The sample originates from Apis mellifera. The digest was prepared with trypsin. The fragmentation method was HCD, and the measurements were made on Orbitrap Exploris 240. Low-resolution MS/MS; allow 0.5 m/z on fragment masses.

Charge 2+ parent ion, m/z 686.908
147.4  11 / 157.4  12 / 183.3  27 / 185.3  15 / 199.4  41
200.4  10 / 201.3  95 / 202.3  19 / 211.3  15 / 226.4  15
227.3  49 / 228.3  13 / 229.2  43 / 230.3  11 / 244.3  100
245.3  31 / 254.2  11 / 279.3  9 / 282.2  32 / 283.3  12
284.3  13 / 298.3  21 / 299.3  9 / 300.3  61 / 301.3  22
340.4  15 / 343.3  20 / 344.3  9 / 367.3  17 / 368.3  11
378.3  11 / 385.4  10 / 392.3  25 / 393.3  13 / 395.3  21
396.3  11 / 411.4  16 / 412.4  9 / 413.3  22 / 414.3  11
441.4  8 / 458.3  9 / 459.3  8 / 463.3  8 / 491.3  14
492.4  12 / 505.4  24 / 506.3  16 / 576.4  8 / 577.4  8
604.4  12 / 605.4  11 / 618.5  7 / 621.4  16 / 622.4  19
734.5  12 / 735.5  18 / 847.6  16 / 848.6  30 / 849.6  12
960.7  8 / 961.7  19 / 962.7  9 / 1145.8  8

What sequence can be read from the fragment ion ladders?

Neutral precursor mass: 1371.801 Da, from m/z 686.908 at charge 2+.

y ladder, read from the C-terminal end, beginning with water plus a proton (19.018):
y2 244.3: +225.3 = a gap, perhaps K/Q + P
y3 343.3: +99.0 = V
y4 458.3: +115.0 = D
y5 621.4: +163.1 = Y
y6 734.5: +113.1 = L/I
y7 847.6: +113.1 = L/I
y8 960.7: +113.1 = L/I
MH+ exceeds the last y ion by 412.1, corresponding to a gap, not read here

Series: b; read from: N-terminus; start: a proton (1.007):
b2 229.2: +228.2 = a gap, perhaps D + L/I, or E + V, or M + P, or N + N
b3 300.3: +71.1 = A
b4 413.3: +113.0 = L/I

The steps fix [gap 228.2]ALLLLYDV[gap 225.3], where a mass stands for residues that they leave open. L stands for leucine or isoleucine, which have the same mass.

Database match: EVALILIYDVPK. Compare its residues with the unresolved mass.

EV accounts for the 228.2 gap (calc. 228.111).
PK accounts for the 225.3 gap (calc. 225.148).
The peptide's calculated mass is 1371.801 Da.

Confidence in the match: secure, 99%
Peaks accounted for:
a2: 201.3
b2-H2O: 211.3
b2: 229.2
y2: 244.3
b3-H2O: 282.2
b3: 300.3
y3: 343.3
a4: 385.4
b4-H2O: 395.3
b4: 413.3
y4-NH3: 441.4
y4: 458.3
y5: 621.4
y6: 734.5
y7: 847.6
y8: 960.7